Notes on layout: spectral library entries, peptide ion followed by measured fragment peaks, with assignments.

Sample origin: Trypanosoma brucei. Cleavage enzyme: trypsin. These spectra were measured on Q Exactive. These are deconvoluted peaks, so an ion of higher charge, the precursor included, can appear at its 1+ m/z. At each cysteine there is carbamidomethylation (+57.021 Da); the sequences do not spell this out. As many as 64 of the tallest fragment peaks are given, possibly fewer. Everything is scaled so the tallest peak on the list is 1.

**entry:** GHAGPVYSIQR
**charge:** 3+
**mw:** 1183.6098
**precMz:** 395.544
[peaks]
- 101.072; 0.065 = immonium Q
- 102.055; 0.038
- 104.053; 0.047
- 105.066; 0.092
- 110.072; 0.191 = immonium H
- 115.087; 0.055
- 119.050; 0.053
- 120.081; 0.128
- 129.103; 0.255
- 130.087; 0.100
- 136.076; 1.000 = immonium Y
- 141.102; 0.053
- 147.113; 0.164
- 158.092; 0.052 = y1-NH3+
- 159.077; 0.042
- 169.097; 0.043
- 169.134; 0.419 = int. PV-CO
- 173.129; 0.233 = int. SI-CO
- 175.119; 0.392 = y1+
- 185.056; 0.042
- 185.165; 0.049
- 187.144; 0.087
- 195.088; 0.113 = b2+
- 197.128; 0.060 = int. PV
- 201.124; 0.138 = int. SI
- 215.139; 0.071
- 217.137; 0.287
- 226.119; 0.037 = int. AGP
- 245.132; 0.105
- 246.139; 0.081
- 266.125; 0.088 = b3+
- 269.124; 0.039
- 286.151; 0.099 = y2-NH3+
- 303.178; 0.180 = y2+
- 323.147; 0.183 = b4+
- 375.199; 0.041
- 377.194; 0.111
- 416.262; 0.168 = y3+
- 417.254; 0.059
- 419.226; 0.125
- 420.196; 0.089 = b5+
- 446.235; 0.228
- 490.266; 0.238
- 491.794; 0.046
- 501.256; 0.073 = b6-H2O+
- 503.295; 0.607 = y4+
- 506.277; 0.039
- 519.266; 0.294 = b6+
- 541.249; 0.048
- 545.305; 0.674
- 564.245; 0.054
- 575.307; 0.074
- 587.315; 0.376
- 598.392; 0.050
- 621.246; 0.062
- 640.316; 0.048
- 648.349; 0.086 = y5-H2O+
- 666.357; 0.261 = y5+
- 676.345; 0.302
- 710.283; 0.072
- 730.390; 0.096
- 788.453; 0.047
- 983.578; 0.061
- 1053.515; 0.083
Probability correct: 0.99

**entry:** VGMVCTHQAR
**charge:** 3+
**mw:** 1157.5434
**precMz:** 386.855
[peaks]
- 101.072; 0.085 = immonium Q
- 102.056; 0.165
- 104.053; 0.114 = immonium M
- 110.072; 0.576 = immonium H
- 112.087; 0.079 = immonium R-NH3
- 113.072; 0.181
- 120.081; 0.086
- 129.103; 0.594 = a2+
- 130.087; 0.156
- 133.043; 0.082 = immonium C(cam)
- 136.076; 0.173
- 143.118; 0.059
- 147.113; 0.185
- 157.097; 0.102 = b2+
- 157.134; 0.334
- 158.091; 0.082 = y1-NH3+
- 161.075; 0.105
- 173.128; 0.058
- 175.119; 0.646 = y1+
- 181.109; 0.079
- 183.113; 0.635
- 185.130; 0.104
- 189.070; 0.188
- 197.129; 0.062
- 199.181; 0.078
- 201.124; 0.230
- 203.120; 0.102
- 209.104; 0.200
- 211.106; 0.075
- 246.157; 0.062 = y2+
- 272.172; 0.065
- 276.167; 0.141
- 331.131; 0.064
- 335.649; 0.272
- 353.649; 0.096
- 361.183; 0.349
- 371.168; 0.119
- 374.214; 0.112 = y3+
- 463.729; 0.076
- 477.173; 0.068
- 498.305; 0.133
- 511.275; 0.202 = y4+
- 517.274; 0.139
- 533.233; 0.266
- 534.234; 0.504
- 612.322; 0.338 = y5+
- 631.317; 0.109
- 670.289; 0.062
- 671.293; 0.932
- 707.292; 0.245
- 742.330; 0.850
- 756.438; 0.078
- 772.352; 0.827 = y6+
- 773.463; 1.000
- 813.291; 0.075
- 855.420; 0.214
- 871.421; 0.275 = y7+
- 871.427; 0.156
- 927.451; 0.305
- 929.443; 0.265
- 1002.461; 0.064 = y8+
- 1015.340; 0.138
- 1042.528; 0.212
- 1059.483; 0.188 = y9+
Probability correct: 0.99

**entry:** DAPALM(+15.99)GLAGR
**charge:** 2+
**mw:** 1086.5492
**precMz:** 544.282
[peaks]
- 101.072; 0.071
- 102.055; 0.111
- 104.054; 0.077 = immonium M
- 110.072; 0.245
- 112.087; 0.063 = immonium R-NH3
- 115.087; 0.073
- 120.081; 0.559
- 129.066; 0.060
- 129.103; 0.504
- 130.087; 0.160
- 136.076; 0.383
- 141.103; 0.220
- 147.113; 0.227
- 157.134; 0.067
- 158.093; 0.062 = y1-NH3+
- 159.077; 0.194 = a2+
- 169.098; 0.404
- 171.150; 0.061
- 172.117; 0.053
- 173.129; 0.494
- 175.119; 0.413 = y1+
- 183.149; 0.054
- 185.129; 0.063
- 185.165; 0.056
- 187.072; 0.070 = b2+
- 197.129; 0.065
- 199.181; 0.062
- 200.140; 0.076
- 201.124; 0.189
- 215.140; 0.098
- 217.137; 0.166
- 218.151; 0.082
- 229.117; 0.110
- 232.141; 0.081 = y2+
- 243.134; 0.055
- 245.132; 0.059
- 282.183; 0.192 = int. PAL
- 284.124; 0.082 = b3+
- 303.179; 0.095 = y3+
- 333.189; 0.067
- 429.218; 0.056 = int. PALM(+15.99)
- 473.284; 0.319 = y5+
- 480.259; 0.152
- 484.300; 0.114
- 556.322; 0.223 = y6-CH4SO+
- 558.373; 0.059
- 574.360; 0.090
- 577.313; 0.211
- 587.393; 0.070
- 597.386; 0.166
- 620.319; 0.264 = y6+
- 669.406; 0.265 = y7-CH4SO+
- 726.454; 0.058
- 733.404; 0.308 = y7+
- 740.447; 0.110 = y8-CH4SO+
- 741.207; 0.095
- 804.445; 0.237 = y8+
- 837.495; 0.275 = y9-CH4SO+
- 858.500; 0.070
- 860.450; 0.069
- 888.517; 0.139
- 901.494; 1.000 = y9+
- 973.517; 0.075
- 1017.583; 0.129
Probability correct: 0.99

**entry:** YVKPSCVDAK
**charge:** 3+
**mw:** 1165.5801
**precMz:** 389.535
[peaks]
- 101.071; 0.017
- 101.108; 0.017 = immonium K
- 102.055; 0.017
- 110.072; 0.046
- 112.087; 0.017
- 119.049; 0.054
- 120.081; 0.158
- 129.103; 0.527 = y1-H2O+
- 130.087; 0.056 = y1-NH3+
- 136.076; 0.555 = immonium Y
- 141.102; 0.053
- 147.044; 0.038
- 147.113; 0.091 = y1+
- 155.118; 0.033
- 157.134; 0.039
- 162.092; 0.040
- 169.097; 0.051
- 175.119; 0.113
- 183.113; 0.022
- 185.129; 0.016
- 189.610; 0.021
- 200.140; 0.017 = y2-H2O+
- 201.124; 0.016 = y2-NH3+
- 204.135; 0.019
- 207.113; 0.148
- 218.150; 0.135 = y2+
- 223.063; 0.024
- 228.171; 0.021
- 232.140; 0.024
- 235.108; 0.053
- 235.144; 0.110 = a2+
- 263.140; 0.018 = b2+
- 333.177; 0.032 = y3+
- 356.069; 0.033
- 356.185; 0.021
- 374.214; 0.080
- 421.215; 0.017
- 432.249; 0.021 = y4+
- 445.253; 0.136
- 487.296; 0.016
- 493.239; 0.021
- 528.756; 0.016
- 542.305; 0.643
- 547.299; 0.083
- 559.218; 0.056 = int. PSCVD
- 592.277; 0.020 = y5+
- 629.337; 0.029
- 655.391; 0.021
- 679.311; 0.027 = y6+
- 686.369; 0.018
- 687.310; 0.045
- 704.360; 0.016
- 758.350; 0.016 = y7-H2O+
- 776.361; 0.283 = y7+
- 787.420; 0.045
- 804.450; 0.044
- 884.495; 0.021
- 904.456; 0.050 = y8+
- 967.513; 0.328
- 1038.550; 1.000
- 1048.537; 0.063
- 1132.594; 0.015
- 1149.617; 0.167
- 1166.648; 0.039
Probability correct: 0.99